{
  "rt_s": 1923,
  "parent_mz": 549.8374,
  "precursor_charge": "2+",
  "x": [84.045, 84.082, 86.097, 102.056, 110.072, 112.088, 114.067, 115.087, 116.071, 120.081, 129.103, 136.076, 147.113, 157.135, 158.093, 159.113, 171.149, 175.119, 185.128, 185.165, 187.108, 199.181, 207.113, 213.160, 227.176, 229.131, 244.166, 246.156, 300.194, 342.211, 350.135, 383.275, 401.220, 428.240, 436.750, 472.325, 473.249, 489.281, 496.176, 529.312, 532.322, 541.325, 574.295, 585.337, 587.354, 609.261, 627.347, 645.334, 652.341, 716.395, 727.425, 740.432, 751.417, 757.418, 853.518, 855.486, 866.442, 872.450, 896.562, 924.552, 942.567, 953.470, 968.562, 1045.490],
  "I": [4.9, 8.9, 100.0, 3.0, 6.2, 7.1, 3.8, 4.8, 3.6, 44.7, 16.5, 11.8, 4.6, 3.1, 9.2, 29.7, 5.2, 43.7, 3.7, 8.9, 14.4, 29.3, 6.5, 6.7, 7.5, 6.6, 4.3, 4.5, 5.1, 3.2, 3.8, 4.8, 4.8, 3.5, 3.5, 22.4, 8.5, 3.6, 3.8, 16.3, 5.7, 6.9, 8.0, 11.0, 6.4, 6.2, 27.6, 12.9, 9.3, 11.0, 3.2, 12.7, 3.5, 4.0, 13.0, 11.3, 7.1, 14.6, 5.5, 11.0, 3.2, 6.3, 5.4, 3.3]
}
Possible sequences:
  ILREDLLAR (99%)
Chemical formula: C48H87N15O14 | Share of listed intensity explained: 52% | Cleavages seen: 7 of 8 | Neutral mass: 1097.660 Da | Order taken from the database: none
Interpreted peaks: {"imm. E-H2O": 84.045, "imm. L/I": 86.097, "imm. E": 102.056, "imm. R-NH3": 112.088, "LA-CO internal": 157.135, "y1-NH3": 158.093, "y1": 175.119, "LA internal": 185.128, "a2": 199.181, "b2": 227.176, "y2-NH3": 229.131, "y2": 246.156, "y3-NH3": 342.211, "b3": 383.275, "y7-NH3^2": 428.240, "y7^2": 436.750, "y4": 472.325, "prec-NH3^2": 541.325, "y5": 587.354, "b5": 627.347, "y6": 716.395, "b6": 740.432, "b7": 853.518, "a8": 896.562, "b8": 924.552, "y8-NH3": 968.562}

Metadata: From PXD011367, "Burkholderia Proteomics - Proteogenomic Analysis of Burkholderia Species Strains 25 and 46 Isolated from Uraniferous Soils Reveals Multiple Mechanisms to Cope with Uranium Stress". Sample origin: Burkholderia sp. H5.7(2011). The sample: strain: SRS-46; genome: SAMN08567954; material: cells; treatment: untreated (no uranium); dose: 0 µM uranium; time: 1 day; medium: 4 M medium with 0.04% yeast extract. Proteolysis: trypsin. Acquisition was done on Q Exactive.